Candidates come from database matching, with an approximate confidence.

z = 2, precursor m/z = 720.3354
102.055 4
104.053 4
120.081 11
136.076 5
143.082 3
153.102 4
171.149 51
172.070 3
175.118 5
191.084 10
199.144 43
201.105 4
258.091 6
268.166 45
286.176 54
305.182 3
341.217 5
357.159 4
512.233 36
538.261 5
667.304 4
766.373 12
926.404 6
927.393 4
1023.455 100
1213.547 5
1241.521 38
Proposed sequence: VVSMPC[+57.0215]VEAYER - almost certain
PTMs: carbamidomethylation on C6 | Chemical formula: C61H98N16O20S2 | Calculated mass: 1438.6585 Da | Error: -1.5 ppm | Explained intensity: 89% | Bond coverage: 8 of 11 | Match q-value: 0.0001 | Neutral mass: 1438.656 Da | Order not shown by the fragments: A9-E11
Fragment ions:
102.06 immonium E
104.05 immonium M
136.08 immonium Y
171.15 a(2)
175.12 y(1)
199.14 b(2)
258.09 int(PC[+57.0215])
268.17 b(3)-H2O
286.18 b(3)
357.16 int(PC[+57.0215]V)
512.23 y(8)²⁺
538.26 y(4)
667.30 y(5)
766.37 y(6)
926.40 y(7)
1023.46 y(8)
1241.52 y(10)

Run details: Conditions of this sample: organism: Thalassiosira pseudonana; strain: CCMP1335; material: whole cells; treatment: zinc added (no cobalt); time: log phase; medium: EDTA-buffered trace metal seawater medium. The digestion used trypsin. Note that the instrument was Q Exactive.